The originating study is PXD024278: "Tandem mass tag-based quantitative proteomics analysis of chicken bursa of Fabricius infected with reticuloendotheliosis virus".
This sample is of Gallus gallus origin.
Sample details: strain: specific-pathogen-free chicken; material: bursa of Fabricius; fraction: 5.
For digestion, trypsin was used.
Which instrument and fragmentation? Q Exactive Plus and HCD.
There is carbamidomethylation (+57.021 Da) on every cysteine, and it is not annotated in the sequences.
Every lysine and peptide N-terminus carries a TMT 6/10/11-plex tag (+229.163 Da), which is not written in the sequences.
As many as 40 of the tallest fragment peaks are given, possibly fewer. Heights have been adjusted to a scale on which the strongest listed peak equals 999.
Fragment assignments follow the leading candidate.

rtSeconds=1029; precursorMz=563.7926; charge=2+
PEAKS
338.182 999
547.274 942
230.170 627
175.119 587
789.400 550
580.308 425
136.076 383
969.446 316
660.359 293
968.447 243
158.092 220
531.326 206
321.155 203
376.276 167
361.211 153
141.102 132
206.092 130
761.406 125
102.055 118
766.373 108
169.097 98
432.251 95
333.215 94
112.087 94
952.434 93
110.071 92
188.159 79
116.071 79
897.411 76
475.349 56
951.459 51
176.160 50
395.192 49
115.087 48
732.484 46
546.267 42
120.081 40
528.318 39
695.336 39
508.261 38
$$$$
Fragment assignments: 175.12 is y1; 338.18 is y2; 580.31 is y4; 695.34 is y5; 766.37 is y6; 361.21 is b1; 432.25 is b2; 547.27 is b3; 660.36 is b4; 789.40 is b5; 158.09 is y1-NH3; 321.16 is y2-NH3; 333.22 is a1; 761.41 is a5; 102.06 is Imm-E; 112.09 is Imm-R-NH3; 136.08 is Imm-Y; 230.17 is cleaved tag
Call: MADIEYR (prob. 99%)
Theoretical neutral mass: 1125.5691 Da
Mass error: +1.3 ppm
Intensity explained: 74%
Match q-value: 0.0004
From protein: Activator 1 subunit 5 (RFC5, A0A8V0X773)